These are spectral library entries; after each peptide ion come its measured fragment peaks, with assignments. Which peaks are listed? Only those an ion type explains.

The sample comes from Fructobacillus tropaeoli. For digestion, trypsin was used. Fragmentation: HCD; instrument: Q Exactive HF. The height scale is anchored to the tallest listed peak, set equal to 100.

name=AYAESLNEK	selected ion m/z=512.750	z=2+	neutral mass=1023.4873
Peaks
207.1126 <100> "a(2)"
136.0755 <91> "immonium Y"
86.0969 <80> "immonium L/I"
235.1074 <31> "b(2)"
201.1232 <14> "internal SL"
790.3938 <13> "y(7)"
590.3140 <11> "y(5)"
390.1976 <11> "y(3)"
183.1119 <7> "internal SL-H2O"
719.3580 <7> "y(6)"
373.1674 <5> "y(3)-NH3"
201.0872 <5> "internal AE"
147.1126 <5> "y(1)"
306.1445 <4> "b(3)"
276.1547 <4> "y(2)"
503.2793 <4> "y(4)"
129.1024 <4> "y(1)-H2O"
244.0933 <3> "internal NE"
173.0921 <3> "internal AE-CO"
258.1447 <3> "y(2)-H2O"
288.1189 <3> "internal AES"
84.0814 <2> "immonium K-NH3"
87.0558 <2> "immonium N"
60.0450 <2> "immonium S"
270.1078 <2> "internal AES-H2O"
701.3439 <2> "y(6)-H2O"
$$$$
Estimated confidence: 99%

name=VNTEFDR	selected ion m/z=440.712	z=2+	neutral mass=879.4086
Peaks
72.0813 <100> "immonium V"
175.1188 <22> "y(1)"
667.3043 <13> "y(5)"
437.2140 <13> "y(3)"
84.0448 <12> "immonium E-H2O"
102.0552 <11> "immonium E"
214.1180 <10> "b(2)"
197.0915 <8> "b(2)-NH3"
74.0605 <8> "immonium T"
566.2537 <6> "y(4)"
186.1231 <4> "a(2)"
87.0556 <4> "immonium N"
158.0924 <3> "y(1)-NH3"
781.3475 <3> "y(6)"
764.3253 <3> "y(6)-NH3"
290.1452 <2> "y(2)"
88.0397 <2> "immonium D"
420.1891 <2> "y(3)-NH3"
$$$$
Estimated confidence: 99%

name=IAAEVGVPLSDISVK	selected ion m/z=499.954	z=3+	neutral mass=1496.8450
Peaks
86.0969 <100> "immonium L/I"
72.0813 <87> "immonium V"
70.0657 <85> "immonium P"
183.1490 <28> "internal PL-CO"
648.3561 <16> "y(6)"
211.1437 <13> "internal PL"
429.7491 <11> "y(8)++"
147.1126 <11> "y(1)"
129.1023 <11> "y(1)-H2O"
413.2013 <8> "internal PLSD"
446.2968 <8> "y(4)"
84.0812 <7> "immonium K-NH3"
185.1282 <7> "b(2)"
272.1241 <7> "internal AAE"
333.2135 <6> "y(3)"
130.0864 <6> "y(1)-NH3"
157.1335 <6> "a(2)"
201.1226 <5> "internal LS"
256.1652 <5> "b(3)"
201.0874 <5> "internal AE"
298.1763 <5> "internal PLS"
541.2968 <4> "b(6)"
246.1808 <4> "y(2)"
143.0814 <4> "internal AA"
761.4407 <4> "y(7)"
357.1740 <4> "internal AEVG"
513.3041 <4> "a(6)"
280.1646 <4> "internal PLS-H2O"
$$$$
Estimated confidence: 99%

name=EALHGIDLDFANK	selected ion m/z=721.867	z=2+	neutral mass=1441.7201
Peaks
110.0715 <100> "immonium H"
129.1022 <80> "y(1)-H2O"
86.0969 <75> "immonium L/I"
120.0809 <72> "immonium F"
261.1554 <39> "y(2)"
147.1126 <38> "y(1)"
84.0813 <32> "immonium K-NH3"
201.0870 <22> "b(2)"
479.2597 <19> "y(4)"
130.0862 <17> "y(1)-NH3"
244.1278 <15> "y(2)-NH3"
332.1918 <14> "y(3)"
263.1020 <13> "internal DF"
451.2292 <13> "b(4)"
87.0557 <12> "immonium N"
433.2189 <10> "b(4)-H2O"
251.1490 <9> "internal LH"
565.2875 <8> "y(10)++"
195.0874 <8> "internal HG"
508.2504 <8> "b(5)"
173.0921 <7> "a(2)"
171.1124 <7> "internal GI"
229.1183 <6> "internal ID"
183.0763 <6> "b(2)-H2O"
$$$$
Estimated confidence: 99%